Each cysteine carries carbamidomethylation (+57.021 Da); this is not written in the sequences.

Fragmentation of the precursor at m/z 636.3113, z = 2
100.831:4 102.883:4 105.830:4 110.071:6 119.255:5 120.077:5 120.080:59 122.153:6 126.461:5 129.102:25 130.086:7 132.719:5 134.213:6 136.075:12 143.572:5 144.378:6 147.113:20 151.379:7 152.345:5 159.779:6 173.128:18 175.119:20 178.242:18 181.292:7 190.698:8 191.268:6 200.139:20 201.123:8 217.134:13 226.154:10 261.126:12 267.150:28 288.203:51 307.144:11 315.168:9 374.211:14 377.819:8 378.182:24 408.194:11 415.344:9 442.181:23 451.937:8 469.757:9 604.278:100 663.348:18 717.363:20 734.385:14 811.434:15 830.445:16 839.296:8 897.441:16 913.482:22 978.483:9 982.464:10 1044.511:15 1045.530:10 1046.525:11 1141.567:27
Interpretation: FFM[Oxidation]LIPEACK - 99%
PTMs: oxidation on M3 | Mass error: -0.8 ppm | Explained intensity: 44% | Bonds covered: 6 of 9 | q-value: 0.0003
Explained peaks: [(147.11, "y1+"), (307.14, "y2+"), (378.18, "y3+"), (604.28, "y5+"), (717.36, "y6+"), (830.45, "y7+"), (442.18, "b3+"), (129.10, "y1-H2O+"), (130.09, "y1-NH3+"), (913.48, "y8-CH4SO+"), (267.15, "a2+"), (374.21, "internal-M[Oxidation]LI"), (408.19, "internal-FM[Oxidation]L"), (120.08, "imm. F")]
Another precursor seems to contribute: KPFYAPYDIR (2+), giving y1+ 175.12, b2+ 226.15, y2+ 288.20, y5+ 663.35, y6+ 734.39, b8+ 982.46, y8+ 1044.51, y9+ 1141.57

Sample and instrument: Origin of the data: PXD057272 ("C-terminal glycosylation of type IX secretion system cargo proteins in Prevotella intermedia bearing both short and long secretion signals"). Sample organism: Prevotella intermedia ATCC 25611 = DSM 20706. Conditions of this sample: strain: ATCC 25611; medium: brain-heart infusion and tryptic soy broth with hemin, vitamin K and cysteine; time: 24 h growth. The digesting enzyme was trypsin. Recorded on Orbitrap Fusion Lumos.